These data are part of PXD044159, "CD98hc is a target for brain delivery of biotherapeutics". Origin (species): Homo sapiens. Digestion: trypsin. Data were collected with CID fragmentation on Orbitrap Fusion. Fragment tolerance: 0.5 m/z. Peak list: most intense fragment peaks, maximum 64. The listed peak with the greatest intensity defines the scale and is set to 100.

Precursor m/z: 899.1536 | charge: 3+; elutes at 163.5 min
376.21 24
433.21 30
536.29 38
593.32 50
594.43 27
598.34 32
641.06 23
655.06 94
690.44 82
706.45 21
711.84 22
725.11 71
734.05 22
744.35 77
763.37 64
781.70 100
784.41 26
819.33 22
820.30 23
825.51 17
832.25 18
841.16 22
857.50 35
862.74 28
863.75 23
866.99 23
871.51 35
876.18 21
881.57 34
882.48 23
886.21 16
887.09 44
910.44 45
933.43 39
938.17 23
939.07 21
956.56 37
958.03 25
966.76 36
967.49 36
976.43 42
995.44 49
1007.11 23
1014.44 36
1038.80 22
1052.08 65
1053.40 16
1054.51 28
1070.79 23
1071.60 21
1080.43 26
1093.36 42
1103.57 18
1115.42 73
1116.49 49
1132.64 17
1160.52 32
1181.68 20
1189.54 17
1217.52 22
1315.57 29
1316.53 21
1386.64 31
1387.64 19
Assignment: [TMT6plex]-SVAQEPGPPC[Carbamidomethyl]GLGLGLGLGLC[Carbamidomethyl]GK[TMT6plex], probability 90%
Mods: a TMT 6/10/11-plex tag on the N-terminus, carbamidomethylation on C10, carbamidomethylation on C21 and a TMT 6/10/11-plex tag on K23 | Calculated mass: 2694.4603 Da | Intensity explained: 34% | Bonds covered: 12 of 22 | Measured neutral mass: 2694.439 Da | Order not shown by the fragments: S1-E5, P6-G11, G13-L14
Assignments:
y1	376.21
y2	433.21
y3	593.32
y4	706.45
y5	763.37
y7	933.43
y9	1103.57
y12	1386.64
y18²⁺	976.43
b5	744.35
b12²⁺	711.84
b15²⁺	825.51
b17²⁺	910.44
b20²⁺	1052.08
b22²⁺	1160.52
b4-NH3	598.34
b18-H2O²⁺	958.03
b18²⁺ or a8	967.49
b8 or b19²⁺	995.44
y12 isotope	1387.64